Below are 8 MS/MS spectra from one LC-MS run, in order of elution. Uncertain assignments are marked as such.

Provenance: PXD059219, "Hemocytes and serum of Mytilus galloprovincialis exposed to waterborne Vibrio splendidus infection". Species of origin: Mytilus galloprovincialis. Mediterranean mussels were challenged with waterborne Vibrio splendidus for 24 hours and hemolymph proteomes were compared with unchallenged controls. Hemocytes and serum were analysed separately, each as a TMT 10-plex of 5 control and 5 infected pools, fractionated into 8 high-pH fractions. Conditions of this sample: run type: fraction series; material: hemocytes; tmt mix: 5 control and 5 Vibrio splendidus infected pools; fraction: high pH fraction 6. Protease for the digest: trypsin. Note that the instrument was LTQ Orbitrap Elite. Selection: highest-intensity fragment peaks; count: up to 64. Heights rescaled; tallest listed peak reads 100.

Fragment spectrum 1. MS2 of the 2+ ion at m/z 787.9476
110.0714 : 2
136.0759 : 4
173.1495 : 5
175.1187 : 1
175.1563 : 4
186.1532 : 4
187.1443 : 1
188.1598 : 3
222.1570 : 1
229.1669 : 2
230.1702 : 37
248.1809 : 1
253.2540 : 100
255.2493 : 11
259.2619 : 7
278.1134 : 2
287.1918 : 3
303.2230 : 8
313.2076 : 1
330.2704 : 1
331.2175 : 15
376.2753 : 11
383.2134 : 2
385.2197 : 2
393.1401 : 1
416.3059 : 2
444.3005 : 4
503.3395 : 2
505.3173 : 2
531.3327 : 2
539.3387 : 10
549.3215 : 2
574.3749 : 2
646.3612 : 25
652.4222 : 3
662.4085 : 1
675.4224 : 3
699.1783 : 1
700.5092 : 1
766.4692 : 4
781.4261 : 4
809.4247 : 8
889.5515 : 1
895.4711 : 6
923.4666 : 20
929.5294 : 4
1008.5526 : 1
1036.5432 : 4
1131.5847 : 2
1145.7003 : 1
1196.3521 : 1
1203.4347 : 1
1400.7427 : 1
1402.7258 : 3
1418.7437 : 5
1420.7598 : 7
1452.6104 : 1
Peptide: [TMT6plex]-TLSDYNIYK[TMT6plex] (0.99)
Bond coverage: 8 of 8
Protein match: Ubiquitin-60s x3 ribosomal protein l40 isoform (AM593_01337, A0A3R5TL50)
Organism: Mytilus galloprovincialis
Peak labels: 136.0759 imm Y, 230.1702 cleaved tag, 303.2230 a1, 331.2175 b1, 376.2753 y1, 393.1401 internal DYN, 416.3059 a2, 444.3005 b2, 503.3395 a3, 531.3327 b3, 539.3387 y2, 646.3612 b4, 652.4222 y3, 766.4692 y4, 781.4261 a5, 809.4247 b5, 895.4711 a6, 923.4666 b6, 929.5294 y5, 1008.5526 a7, 1036.5432 b7, 1131.5847 y7

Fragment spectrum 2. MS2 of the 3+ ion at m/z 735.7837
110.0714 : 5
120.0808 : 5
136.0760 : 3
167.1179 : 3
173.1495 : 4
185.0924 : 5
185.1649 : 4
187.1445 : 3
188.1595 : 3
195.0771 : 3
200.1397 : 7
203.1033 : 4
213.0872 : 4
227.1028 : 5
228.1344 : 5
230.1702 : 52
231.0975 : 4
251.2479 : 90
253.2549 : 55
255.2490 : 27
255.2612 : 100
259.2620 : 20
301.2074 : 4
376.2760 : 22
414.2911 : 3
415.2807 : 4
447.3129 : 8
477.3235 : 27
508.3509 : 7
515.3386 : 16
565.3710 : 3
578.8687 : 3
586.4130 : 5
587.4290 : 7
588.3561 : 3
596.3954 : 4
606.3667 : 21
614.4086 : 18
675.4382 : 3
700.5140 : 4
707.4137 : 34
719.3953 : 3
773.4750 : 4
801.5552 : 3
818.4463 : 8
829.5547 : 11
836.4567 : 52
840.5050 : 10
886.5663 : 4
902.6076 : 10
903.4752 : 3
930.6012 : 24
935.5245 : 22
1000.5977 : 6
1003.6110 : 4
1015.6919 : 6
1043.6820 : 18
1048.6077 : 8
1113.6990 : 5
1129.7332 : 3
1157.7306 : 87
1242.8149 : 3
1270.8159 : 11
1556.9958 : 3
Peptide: [TMT6plex]-K[TMT6plex]LETLNLVETETK[TMT6plex] (0.99)
Bond coverage: 12 of 12
Peak labels: 200.1397 internal LN-28, 203.1033 internal ET-28, 213.0872 internal ET-18, 228.1344 internal LN, 230.1702 cleaved tag, 231.0975 internal ET, 376.2760 y1, 415.2807 b3^2, 477.3235 y2, 587.4290 b1, 588.3561 y3-18, 606.3667 y3, 700.5140 b2, 707.4137 y4, 801.5552 a3, 818.4463 y5-18, 829.5547 b3, 836.4567 y5, 902.6076 a4, 930.6012 b4, 935.5245 y6, 1015.6919 a5, 1043.6820 b5, 1048.6077 y7, 1129.7332 a6, 1157.7306 b6, 1242.8149 a7, 1270.8159 b7

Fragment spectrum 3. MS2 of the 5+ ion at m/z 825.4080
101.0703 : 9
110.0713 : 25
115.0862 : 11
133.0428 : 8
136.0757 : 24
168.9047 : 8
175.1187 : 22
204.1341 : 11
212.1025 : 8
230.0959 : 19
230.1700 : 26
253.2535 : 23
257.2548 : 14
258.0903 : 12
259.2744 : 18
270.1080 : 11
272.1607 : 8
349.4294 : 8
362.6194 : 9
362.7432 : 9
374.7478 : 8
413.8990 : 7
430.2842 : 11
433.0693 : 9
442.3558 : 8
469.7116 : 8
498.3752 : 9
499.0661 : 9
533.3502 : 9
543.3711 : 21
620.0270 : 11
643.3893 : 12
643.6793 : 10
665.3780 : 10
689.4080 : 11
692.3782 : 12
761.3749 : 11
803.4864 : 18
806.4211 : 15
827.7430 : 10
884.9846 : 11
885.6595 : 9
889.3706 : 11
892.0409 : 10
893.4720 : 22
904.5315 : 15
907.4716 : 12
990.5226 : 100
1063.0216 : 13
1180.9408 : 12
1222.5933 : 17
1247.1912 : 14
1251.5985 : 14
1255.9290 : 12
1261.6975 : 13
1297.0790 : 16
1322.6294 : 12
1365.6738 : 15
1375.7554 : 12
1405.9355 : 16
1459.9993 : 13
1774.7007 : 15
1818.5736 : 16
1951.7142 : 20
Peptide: [TMT6plex]-VTLPYTHTTPEYLQNPC[Carbamidomethyl]PGDSSLTC[Carbamidomethyl]APPHSFLHR (0.60)
Peak labels: 101.0703 imm Q, 110.0713 imm H, 133.0428 imm C(cam), 136.0757 imm Y, 175.1187 y1, 230.1700 cleaved tag, 270.1080 internal PGD, 430.2842 b2, 543.3711 b3, 803.4864 b5, 893.4720 y7, 904.5315 b6, 990.5226 y8, 1322.6294 y11

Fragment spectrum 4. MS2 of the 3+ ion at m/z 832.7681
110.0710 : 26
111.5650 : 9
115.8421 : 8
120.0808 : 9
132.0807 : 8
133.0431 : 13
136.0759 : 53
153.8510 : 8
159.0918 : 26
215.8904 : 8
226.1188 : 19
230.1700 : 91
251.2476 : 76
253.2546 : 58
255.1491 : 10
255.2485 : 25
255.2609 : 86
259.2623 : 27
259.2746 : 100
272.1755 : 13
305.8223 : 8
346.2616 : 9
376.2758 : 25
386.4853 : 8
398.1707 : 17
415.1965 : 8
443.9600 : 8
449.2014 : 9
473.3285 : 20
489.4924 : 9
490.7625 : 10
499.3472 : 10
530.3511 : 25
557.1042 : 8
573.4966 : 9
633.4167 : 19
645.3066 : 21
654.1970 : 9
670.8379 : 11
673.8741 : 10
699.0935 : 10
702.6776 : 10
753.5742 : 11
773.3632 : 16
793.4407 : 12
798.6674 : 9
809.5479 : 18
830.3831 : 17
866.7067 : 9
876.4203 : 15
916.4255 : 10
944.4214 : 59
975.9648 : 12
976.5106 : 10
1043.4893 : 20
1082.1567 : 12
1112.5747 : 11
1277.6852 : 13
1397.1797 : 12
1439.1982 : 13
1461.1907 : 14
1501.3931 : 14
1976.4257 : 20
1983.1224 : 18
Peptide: [TMT6plex]-ADNDQGNVYLVEGVC[Carbamidomethyl]GSLK[TMT6plex] (0.90)
Bond coverage: 8 of 18
Peak labels: 133.0431 imm C(cam), 136.0759 imm Y, 230.1700 cleaved tag, 376.2758 y1, 633.4167 y4, 645.3066 b4, 773.3632 b5, 793.4407 y5, 830.3831 b6, 916.4255 a7, 944.4214 b7, 1043.4893 b8

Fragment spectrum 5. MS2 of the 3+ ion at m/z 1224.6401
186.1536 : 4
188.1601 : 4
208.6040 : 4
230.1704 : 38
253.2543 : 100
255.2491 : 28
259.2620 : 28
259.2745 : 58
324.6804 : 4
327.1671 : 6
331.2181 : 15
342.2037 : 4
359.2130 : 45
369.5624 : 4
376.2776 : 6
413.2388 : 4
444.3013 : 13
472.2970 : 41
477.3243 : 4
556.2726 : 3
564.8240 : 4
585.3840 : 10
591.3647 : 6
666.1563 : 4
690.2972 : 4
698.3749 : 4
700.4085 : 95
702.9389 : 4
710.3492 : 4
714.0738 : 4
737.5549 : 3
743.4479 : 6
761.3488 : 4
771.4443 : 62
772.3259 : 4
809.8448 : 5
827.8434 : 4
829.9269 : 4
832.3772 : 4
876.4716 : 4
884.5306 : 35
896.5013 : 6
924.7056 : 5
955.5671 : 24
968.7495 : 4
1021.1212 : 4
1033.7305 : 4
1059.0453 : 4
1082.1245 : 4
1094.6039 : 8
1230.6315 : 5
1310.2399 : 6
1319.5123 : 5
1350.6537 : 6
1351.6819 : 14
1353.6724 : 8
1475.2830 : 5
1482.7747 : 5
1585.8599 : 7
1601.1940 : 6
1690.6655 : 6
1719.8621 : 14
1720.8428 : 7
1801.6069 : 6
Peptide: [TMT6plex]-ELIDAIAPTQC[Carbamidomethyl]GNLNLPDRPC[Carbamidomethyl]PTGTFNTK[TMT6plex] (0.99)
Bond coverage: 14 of 28
Protein match: Uncharacterized protein (MGAL_10B025067, A0A8B6BE56)
Organism: Mytilus galloprovincialis
Peak labels: 230.1704 cleaved tag, 327.1671 internal PTQ, 331.2181 a1, 342.2037 internal LID, 359.2130 b1, 376.2776 y1, 413.2388 internal LIDA, 444.3013 a2, 472.2970 b2, 477.3243 y2, 585.3840 b3, 591.3647 y3, 700.4085 b4, 743.4479 a5, 771.4443 b5, 884.5306 b6, 896.5013 y6, 955.5671 b7, 1094.6039 y8, 1350.6537 y22-17^2, 1351.6819 y10, 1719.8621 y13

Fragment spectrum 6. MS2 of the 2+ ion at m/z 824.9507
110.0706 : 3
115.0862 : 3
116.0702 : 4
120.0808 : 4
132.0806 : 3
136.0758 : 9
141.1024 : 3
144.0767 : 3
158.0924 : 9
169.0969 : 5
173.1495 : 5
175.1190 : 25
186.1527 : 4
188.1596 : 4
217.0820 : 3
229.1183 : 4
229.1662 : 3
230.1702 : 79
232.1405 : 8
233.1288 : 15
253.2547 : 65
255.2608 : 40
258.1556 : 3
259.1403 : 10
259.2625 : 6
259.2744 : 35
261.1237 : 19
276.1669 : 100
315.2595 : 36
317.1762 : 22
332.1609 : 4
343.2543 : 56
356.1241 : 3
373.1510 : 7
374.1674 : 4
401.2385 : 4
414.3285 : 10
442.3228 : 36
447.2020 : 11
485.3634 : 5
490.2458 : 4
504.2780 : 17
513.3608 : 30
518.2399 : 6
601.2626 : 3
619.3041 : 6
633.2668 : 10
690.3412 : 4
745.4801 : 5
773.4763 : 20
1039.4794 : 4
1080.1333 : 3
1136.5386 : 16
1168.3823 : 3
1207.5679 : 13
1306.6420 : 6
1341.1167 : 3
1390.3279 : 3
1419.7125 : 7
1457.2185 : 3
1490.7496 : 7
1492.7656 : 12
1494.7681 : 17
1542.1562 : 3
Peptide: [TMT6plex]-LVAPYWADIDTR (0.99)
Bond coverage: 10 of 11
Peak labels: 136.0758 imm Y, 141.1024 internal AP-28, 158.0924 y1-17, 169.0969 internal AP, 175.1190 y1, 217.0820 internal DT, 229.1183 internal DI, 230.1702 cleaved tag, 233.1288 internal PY-28, 258.1556 y2-18, 259.1403 y2-17, 261.1237 internal PY, 276.1669 y2, 315.2595 a1, 332.1609 internal APY, 343.2543 b1, 373.1510 internal WAD, 374.1674 y3-17, 414.3285 a2, 442.3228 b2, 447.2020 internal PYW, 485.3634 a3, 504.2780 y4, 513.3608 b3, 518.2399 internal APYW, 619.3041 y5, 633.2668 internal PYWAD, 690.3412 y6, 745.4801 a5, 773.4763 b5, 1039.4794 y8, 1136.5386 y9, 1207.5679 y10, 1306.6420 y11

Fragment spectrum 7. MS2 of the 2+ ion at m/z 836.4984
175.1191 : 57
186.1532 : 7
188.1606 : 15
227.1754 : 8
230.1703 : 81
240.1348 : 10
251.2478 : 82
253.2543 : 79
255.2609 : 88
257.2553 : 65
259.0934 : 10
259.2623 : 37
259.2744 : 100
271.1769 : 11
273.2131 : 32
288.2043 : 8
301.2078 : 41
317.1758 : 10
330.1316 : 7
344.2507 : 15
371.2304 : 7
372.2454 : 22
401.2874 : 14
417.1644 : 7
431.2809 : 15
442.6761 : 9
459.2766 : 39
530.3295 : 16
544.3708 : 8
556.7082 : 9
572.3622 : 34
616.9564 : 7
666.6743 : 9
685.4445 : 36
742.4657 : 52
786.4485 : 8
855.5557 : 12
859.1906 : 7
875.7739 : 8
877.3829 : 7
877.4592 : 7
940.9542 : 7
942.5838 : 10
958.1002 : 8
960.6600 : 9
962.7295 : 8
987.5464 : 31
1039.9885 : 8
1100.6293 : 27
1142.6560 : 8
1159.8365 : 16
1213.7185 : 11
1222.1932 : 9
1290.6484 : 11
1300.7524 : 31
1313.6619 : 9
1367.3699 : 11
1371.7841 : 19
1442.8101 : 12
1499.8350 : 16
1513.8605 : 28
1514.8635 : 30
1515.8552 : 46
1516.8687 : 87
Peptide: [TMT6plex]-AASLLGLSAEELLR (0.99)
Bond coverage: 12 of 13
Protein match: Myosin XVIII (MGAL_10B019248, A0A8B6FHP7)
Organism: Mytilus galloprovincialis
Peak labels: 175.1191 y1, 230.1703 cleaved tag, 271.1769 y2-17, 273.2131 a1, 288.2043 y2, 301.2078 b1, 330.1316 internal AEE, 344.2507 a2, 371.2304 internal SLLG, 372.2454 b2, 401.2874 y3, 417.1644 internal SAEE, 431.2809 a3, 459.2766 b3, 530.3295 y4, 572.3622 b4, 685.4445 b5, 742.4657 b6, 855.5557 b7, 942.5838 b8, 987.5464 y9, 1100.6293 y10, 1142.6560 b10, 1213.7185 y11, 1300.7524 y12, 1371.7841 y13

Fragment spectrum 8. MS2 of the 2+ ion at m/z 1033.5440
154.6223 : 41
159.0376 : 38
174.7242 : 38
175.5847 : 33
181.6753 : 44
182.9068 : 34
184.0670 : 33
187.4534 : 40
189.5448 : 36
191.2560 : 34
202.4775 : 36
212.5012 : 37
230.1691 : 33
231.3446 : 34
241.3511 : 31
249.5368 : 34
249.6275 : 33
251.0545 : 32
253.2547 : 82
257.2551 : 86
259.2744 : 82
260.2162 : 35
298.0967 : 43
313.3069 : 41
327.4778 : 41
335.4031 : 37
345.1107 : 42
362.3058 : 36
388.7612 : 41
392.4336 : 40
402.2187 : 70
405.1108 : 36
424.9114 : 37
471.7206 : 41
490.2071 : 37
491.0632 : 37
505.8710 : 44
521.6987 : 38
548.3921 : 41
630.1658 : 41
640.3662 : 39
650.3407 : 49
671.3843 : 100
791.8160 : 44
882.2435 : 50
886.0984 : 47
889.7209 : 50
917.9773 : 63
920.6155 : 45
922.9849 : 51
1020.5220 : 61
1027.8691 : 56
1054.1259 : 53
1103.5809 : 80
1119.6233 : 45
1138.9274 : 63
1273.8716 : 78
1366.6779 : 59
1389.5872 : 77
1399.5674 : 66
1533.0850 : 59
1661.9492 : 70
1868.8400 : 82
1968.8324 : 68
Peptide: [TMT6plex]-GDFTEALGIFDTQIGPR (0.90)
Bond coverage: 5 of 16
Protein match: Tetratricopeptide repeat protein 38 (MGAL_10B010640, A0A8B6H1I0)
Organism: Mytilus galloprovincialis
Peak labels: 230.1691 cleaved tag, 402.2187 b2, 650.3407 b4, 671.3843 y6, 1020.5220 b8, 1103.5809 y10